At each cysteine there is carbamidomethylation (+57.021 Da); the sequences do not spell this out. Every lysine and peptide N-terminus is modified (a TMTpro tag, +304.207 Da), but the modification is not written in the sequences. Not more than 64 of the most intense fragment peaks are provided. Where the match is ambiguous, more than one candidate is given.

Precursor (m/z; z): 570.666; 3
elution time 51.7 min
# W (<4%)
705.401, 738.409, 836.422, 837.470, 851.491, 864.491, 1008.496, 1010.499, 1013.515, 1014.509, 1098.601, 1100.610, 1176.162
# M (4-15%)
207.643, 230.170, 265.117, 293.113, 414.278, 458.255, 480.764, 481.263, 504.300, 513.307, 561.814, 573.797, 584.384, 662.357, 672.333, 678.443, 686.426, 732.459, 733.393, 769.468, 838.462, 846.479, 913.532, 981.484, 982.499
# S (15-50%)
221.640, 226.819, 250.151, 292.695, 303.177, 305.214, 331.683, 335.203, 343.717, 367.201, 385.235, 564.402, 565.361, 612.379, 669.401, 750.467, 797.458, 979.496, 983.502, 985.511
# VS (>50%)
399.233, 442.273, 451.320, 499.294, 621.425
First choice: HGIGQYEGLK (0.99)
PTMs: only the fixed ones | Formula: C65[13C]14H126N16[15N]4O21 | Calculated mass: 1708.9757 Da | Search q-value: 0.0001 | Source protein: Transcription-repair-coupling factor (mfd, Q6MGN1) | Position in protein: 524-533 | Protein's organism: Bdellovibrio bacteriovorus | Observed mass: 1708.976 Da
Peak identities: 451.320 [y1], 564.402 [y2], 621.425 [y3], 750.467 [y4], 913.532 [y5], 1098.601 [y7], 442.273 [b1], 221.640 [b1(2+)], 499.294 [b2], 250.151 [b2(2+)], 612.379 [b3], 669.401 [b4], 335.203 [b4(2+)], 797.458 [b5], 399.233 [b5(2+)], 480.764 [b6(2+)], 573.797 [b8(2+)], 732.459 [y4-18], 414.278 [a1], 584.384 [a3], 769.468 [a5], 265.117 [internal YE-28], 293.113 [internal YE], 305.214 [cleaved tag], 481.263 [b6(2+) iso1]

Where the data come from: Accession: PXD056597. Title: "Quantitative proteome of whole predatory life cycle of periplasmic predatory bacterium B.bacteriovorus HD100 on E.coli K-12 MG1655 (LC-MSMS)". The biological source of the sample is Bdellovibrio bacteriovorus HD100. Cell pellets boiled in SDS/DTT, SP3 cleanup, trypsin digestion, TMTpro 18-plex labelling with pooled reference, high-pH reversed-phase prefractionation into 9 pools, nano-LC C18 DDA on Orbitrap with HCD. Sample conditions: strain: HD100 and K-12 MG1655; material: cell pellet; genotype: wild type; medium: Ca/HEPES buffer. Protein cleavage by trypsin. Spectrometer: Orbitrap Fusion Lumos.